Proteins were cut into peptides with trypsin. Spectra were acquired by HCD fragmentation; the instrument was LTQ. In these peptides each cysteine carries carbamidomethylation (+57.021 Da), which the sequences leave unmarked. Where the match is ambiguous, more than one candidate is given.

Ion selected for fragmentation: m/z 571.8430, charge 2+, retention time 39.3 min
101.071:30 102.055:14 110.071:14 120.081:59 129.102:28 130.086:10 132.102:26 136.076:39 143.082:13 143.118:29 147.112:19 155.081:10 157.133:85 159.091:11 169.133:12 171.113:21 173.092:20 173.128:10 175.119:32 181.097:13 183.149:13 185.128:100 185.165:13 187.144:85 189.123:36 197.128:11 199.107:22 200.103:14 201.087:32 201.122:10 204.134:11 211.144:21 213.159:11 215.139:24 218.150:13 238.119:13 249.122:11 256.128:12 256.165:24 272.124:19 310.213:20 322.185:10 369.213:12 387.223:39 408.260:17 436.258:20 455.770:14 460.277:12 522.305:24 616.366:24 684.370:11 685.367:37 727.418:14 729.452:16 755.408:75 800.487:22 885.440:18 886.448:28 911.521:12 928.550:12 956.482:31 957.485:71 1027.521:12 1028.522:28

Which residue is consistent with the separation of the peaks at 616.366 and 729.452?
For a gap of 113.086, the match is leucine or isoleucine (L/I), with residue mass 113.084.

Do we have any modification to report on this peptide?
Negative.

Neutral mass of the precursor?
Result 1141.671 Da; calc: (m/z − 1.00728) × 2.

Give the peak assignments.
immonium Q = 101.071, immonium E = 102.055, y1-H2O = 129.102, y1-NH3 = 130.086, y1 = 147.112, a2 = 187.144, b2-H2O = 197.128, y2-NH3 = 201.122, b2 = 215.139, y2 = 218.150, y9-H2O^2 = 455.770, y4 = 460.277, y6 = 616.366, y7 = 729.452, y8 = 800.487, y9-NH3 = 911.521, y9 = 928.550

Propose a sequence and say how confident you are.
TLQALGVLEAK (99%)
Probable co-eluting peptide: LAAEAYSIFR/2 at m/z 570.81, with y1 = 175.119, b2 = 185.128, b3 = 256.165, y2 = 322.185, y4 = 522.305, y5 = 685.367, y8 = 956.482, y9 = 1027.521